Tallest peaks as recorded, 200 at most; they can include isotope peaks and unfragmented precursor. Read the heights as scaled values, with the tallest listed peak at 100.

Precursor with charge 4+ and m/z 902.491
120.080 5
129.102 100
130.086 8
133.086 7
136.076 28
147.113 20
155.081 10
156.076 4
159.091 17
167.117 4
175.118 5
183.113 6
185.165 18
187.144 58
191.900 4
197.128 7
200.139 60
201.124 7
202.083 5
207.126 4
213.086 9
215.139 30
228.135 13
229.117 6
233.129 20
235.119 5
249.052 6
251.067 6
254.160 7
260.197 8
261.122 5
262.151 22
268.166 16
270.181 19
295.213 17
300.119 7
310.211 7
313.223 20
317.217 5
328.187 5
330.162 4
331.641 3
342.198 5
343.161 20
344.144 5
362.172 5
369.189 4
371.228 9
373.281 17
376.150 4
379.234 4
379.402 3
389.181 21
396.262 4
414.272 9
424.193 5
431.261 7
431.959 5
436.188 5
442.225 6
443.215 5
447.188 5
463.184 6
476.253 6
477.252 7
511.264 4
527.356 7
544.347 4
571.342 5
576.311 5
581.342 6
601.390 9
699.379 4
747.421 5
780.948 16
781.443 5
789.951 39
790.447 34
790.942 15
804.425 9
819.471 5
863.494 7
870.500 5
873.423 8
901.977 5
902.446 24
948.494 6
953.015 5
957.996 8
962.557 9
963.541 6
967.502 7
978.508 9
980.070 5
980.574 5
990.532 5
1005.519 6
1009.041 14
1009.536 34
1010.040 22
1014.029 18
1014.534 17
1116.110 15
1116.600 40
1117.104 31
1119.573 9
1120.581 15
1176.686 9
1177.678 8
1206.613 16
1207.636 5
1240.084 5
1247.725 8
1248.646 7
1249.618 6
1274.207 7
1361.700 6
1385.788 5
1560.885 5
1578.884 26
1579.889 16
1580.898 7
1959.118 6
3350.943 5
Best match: AKLTISPDYAYGATGHPGIIPPHATLVFDVELLK with an M+2 precursor, 0.90
Theoretical neutral mass: 3603.9341 Da
Bonds covered: 14 of 33
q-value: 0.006
Order not fixed by the main ion series: A1-K2, S6-H16, P17-I20, P21-H23, T25-L26, F28-D29, V30-E31
Matched peaks: 147.11: y1, 260.20: y2, 373.28: y3, 187.14: y3^2, 601.39: y5, 863.49: y7, 962.56: y8, 1176.69: y10, 1247.73: y11, 1578.88: y14, 789.95: y14^2, 1959.12: y18, 980.07: y18^2, 200.14: b2, 313.22: b3, 414.27: b4, 527.36: b5, 1014.03: b20^2, 129.10: y1-H2O, 130.09: y1-NH3, 1560.89: y14-H2O, 780.95: y14-H2O^2, 183.11: b2-NH3, 295.21: b3-H2O, 396.26: b4-H2O, 1206.61: b11-NH3, 948.49: b19-H2O^2, 1005.52: b20-NH3^2, 268.17: int(PGI), 300.12: int(SPD), 344.14: int(DVE), 362.17: int(VFD), 376.15: int(PDY), 447.19: int(PDYA), 463.18: int(SPDY), 120.08: imm. F, 136.08: imm. Y, 781.44: y14-H2O^2 iso1, 790.45: y14^2 iso1, 790.94: y14^2 iso2, 980.57: y18^2 iso1, 1014.53: b20^2 iso1, 1579.89: y14 iso1, 1580.90: y14 iso2

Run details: Digestion of the proteins employed trypsin. Tandem mass spectra were obtained on Q Exactive HF.